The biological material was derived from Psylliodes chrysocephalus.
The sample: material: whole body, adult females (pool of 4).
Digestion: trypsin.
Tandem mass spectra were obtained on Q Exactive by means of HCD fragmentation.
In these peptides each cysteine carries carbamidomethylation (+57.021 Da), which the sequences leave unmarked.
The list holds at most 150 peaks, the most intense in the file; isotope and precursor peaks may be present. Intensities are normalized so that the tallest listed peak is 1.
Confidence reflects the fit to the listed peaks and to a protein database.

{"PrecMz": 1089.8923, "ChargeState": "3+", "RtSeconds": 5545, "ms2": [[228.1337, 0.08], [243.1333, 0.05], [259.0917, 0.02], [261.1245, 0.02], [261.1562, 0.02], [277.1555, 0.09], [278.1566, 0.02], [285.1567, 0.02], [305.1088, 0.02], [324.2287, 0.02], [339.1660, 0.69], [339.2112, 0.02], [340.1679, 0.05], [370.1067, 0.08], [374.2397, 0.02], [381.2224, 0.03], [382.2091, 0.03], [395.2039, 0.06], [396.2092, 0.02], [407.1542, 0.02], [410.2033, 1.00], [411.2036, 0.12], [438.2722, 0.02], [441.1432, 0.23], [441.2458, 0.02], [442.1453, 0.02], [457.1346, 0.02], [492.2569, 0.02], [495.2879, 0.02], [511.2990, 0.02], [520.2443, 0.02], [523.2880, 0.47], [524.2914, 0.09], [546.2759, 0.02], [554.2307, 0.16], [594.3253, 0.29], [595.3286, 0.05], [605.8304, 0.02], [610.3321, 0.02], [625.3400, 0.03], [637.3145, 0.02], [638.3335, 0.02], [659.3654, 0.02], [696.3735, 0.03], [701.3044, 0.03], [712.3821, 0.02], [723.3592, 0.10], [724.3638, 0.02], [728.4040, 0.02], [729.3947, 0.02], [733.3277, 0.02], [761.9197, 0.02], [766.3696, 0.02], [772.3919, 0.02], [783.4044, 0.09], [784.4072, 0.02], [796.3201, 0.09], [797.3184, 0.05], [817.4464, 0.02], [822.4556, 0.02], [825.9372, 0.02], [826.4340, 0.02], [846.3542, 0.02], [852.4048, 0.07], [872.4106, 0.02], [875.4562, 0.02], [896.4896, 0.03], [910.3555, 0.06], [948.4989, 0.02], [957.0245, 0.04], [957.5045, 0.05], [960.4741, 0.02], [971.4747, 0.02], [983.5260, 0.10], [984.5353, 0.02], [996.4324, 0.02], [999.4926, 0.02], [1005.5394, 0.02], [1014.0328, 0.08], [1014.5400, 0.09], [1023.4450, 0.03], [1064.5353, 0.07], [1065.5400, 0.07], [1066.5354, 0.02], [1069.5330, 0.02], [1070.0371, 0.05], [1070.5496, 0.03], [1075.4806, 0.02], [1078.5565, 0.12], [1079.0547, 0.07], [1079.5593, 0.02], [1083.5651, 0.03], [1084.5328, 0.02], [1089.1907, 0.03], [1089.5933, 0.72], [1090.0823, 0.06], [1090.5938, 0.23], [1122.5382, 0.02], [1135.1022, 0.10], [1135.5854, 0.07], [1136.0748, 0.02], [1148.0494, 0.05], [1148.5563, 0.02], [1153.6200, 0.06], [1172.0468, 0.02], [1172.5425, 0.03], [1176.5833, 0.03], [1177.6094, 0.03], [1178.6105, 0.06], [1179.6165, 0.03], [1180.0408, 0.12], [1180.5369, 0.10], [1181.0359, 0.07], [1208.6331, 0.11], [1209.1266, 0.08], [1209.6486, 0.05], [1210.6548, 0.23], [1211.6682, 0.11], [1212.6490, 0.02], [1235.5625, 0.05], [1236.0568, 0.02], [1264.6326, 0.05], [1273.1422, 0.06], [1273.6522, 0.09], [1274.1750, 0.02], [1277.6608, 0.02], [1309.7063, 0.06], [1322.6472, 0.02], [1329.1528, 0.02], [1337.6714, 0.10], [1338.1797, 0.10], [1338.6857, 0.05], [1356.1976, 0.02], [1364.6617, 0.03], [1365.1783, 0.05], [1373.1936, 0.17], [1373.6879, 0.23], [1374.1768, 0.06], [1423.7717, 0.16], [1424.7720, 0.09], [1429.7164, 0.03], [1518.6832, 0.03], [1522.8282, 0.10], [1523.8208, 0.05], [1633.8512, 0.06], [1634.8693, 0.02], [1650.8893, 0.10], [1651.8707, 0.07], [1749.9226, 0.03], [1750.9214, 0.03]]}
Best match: (pyro)-QVQALAEEFLENYVQVNVGGLSLSANHNIK (almost certain, 99%)
Modifications: cyclisation to pyroglutamate on the N-terminus | Formula: C145H227N39O47 | Calculated mass: 3266.6572 Da | Mass error: -0.6 ppm | Intensity explained: 63% | Bonds covered: 24 of 29 | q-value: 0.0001 | Source protein: RNA helicase (PSYICH_LOCUS13647, A0A9P0D328) | Location: 330-359 | Species: Psylliodes chrysocephalus | Measured neutral mass: 3266.655 Da | Order not fixed by the main ion series: Q1-Q3, G20-L21, N28-K30
Marked peaks: 228.1337 is internal-VQ | 243.1333 is internal-LE | 259.0917 is internal-EE | 339.1660 is b3+ | 340.1679 is b3+ 13C | 374.2397 is y3+ | 382.2091 is a4+ | 407.1542 is internal-ENY | 410.2033 is b4+ | 411.2036 is b4+ 13C | 441.2458 is internal-VQVN | 492.2569 is y9++ | 495.2879 is a5+ | 511.2990 is y4+ | 523.2880 is b5+ | 524.2914 is b5+ 13C | 594.3253 is b6+ | 595.3286 is b6+ 13C | 605.8304 is y12++ | 625.3400 is y5+ | 696.3735 is y6+ | 712.3821 is y14++ | 723.3592 is b7+ | 724.3638 is b7+ 13C | 761.9197 is y15++ | 766.3696 is y7-NH3+ | 783.4044 is y7+ | 784.4072 is y7+ 13C | 817.4464 is y16-NH3++ | 825.9372 is y16++ | 826.4340 is y16++ 13C | 852.4048 is b8+ | 896.4896 is y8+ | 948.4989 is y18-NH3++ | 957.0245 is y18++ | 983.5260 is y9+ | 984.5353 is y9+ 13C | 999.4926 is b9+ | 1005.5394 is y19-NH3++ | 1014.0328 is y19++ | 1014.5400 is y19++ 13C | 1069.5330 is y20-H2O++ | 1070.0371 is y20-NH3++ | 1078.5565 is y20++ | 1079.0547 is y20++ 13C | 1079.5593 is y20++ 13C2 | 1135.1022 is y21++ | 1153.6200 is y11+ | 1208.6331 is y22++ | 1209.1266 is y22++ 13C | 1210.6548 is y12+ | 1211.6682 is y12+ 13C | 1264.6326 is y23-NH3++ | 1273.1422 is y23++ | 1273.6522 is y23++ 13C | 1309.7063 is y13+ | 1329.1528 is y24-NH3++ | 1337.6714 is y24++ | 1338.1797 is y24++ 13C | 1338.6857 is y24++ 13C2 | 1364.6617 is y25-NH3++ | 1373.1936 is y25++ | 1373.6879 is y25++ 13C | 1423.7717 is y14+ | 1424.7720 is y14+ 13C | 1429.7164 is y26++ | 1518.6832 is b13+ | 1522.8282 is y15+ | 1523.8208 is y15+ 13C | 1633.8512 is y16-NH3+ | 1650.8893 is y16+